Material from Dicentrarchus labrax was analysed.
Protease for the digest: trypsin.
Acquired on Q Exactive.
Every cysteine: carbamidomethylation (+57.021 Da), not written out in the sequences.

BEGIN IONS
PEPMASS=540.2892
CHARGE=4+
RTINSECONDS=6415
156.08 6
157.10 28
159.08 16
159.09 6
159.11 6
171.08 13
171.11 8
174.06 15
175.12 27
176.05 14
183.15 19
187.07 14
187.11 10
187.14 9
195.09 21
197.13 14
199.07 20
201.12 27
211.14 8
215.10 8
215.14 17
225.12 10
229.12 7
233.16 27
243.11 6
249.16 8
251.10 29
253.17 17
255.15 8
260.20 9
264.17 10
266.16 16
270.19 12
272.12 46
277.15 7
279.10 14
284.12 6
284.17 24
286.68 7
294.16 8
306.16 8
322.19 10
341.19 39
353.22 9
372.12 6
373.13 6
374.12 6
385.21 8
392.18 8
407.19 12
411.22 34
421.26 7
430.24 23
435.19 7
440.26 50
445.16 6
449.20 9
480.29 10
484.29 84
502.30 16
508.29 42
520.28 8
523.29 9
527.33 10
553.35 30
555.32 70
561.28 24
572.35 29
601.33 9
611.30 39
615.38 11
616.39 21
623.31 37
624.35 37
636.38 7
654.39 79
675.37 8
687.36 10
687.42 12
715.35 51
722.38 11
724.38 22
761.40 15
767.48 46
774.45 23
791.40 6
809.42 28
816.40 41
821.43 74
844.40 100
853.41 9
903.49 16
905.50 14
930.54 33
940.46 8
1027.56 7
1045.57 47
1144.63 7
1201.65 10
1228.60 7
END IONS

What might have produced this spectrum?
IRVDACELGVDYLTIVGHK (0.99)

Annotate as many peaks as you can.
284.17 [y2], 341.19 [y3], 440.26 [y4], 553.35 [y5], 654.39 [y6], 767.48 [y7], 930.54 [y8], 1045.57 [y9], 523.29 [y9++], 1144.63 [y10], 1201.65 [y11], 601.33 [y11++], 270.19 [b2], 484.29 [b4], 555.32 [b5], 715.35 [b6], 844.40 [b7], 1228.60 [b11], 266.16 [y2-H2O], 636.38 [y6-H2O], 1027.56 [y9-H2O], 253.17 [b2-NH3], 940.46 [b8-NH3], 527.33 [a5], 687.36 [a6], 816.40 [a7], 272.12 [internal GVD], 294.16 [internal VGH], 385.21 [internal LGVD], 392.18 [internal DYL], 435.19 [internal GVDY]

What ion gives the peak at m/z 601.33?
The identity of the m/z 601.33 peak is y11++: the last 11 residues (GVDYLTIVGHK), charge 2+.

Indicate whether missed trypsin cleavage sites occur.
1: after R2.

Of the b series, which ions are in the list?
b2, b4, b5, b6, b7 and b11.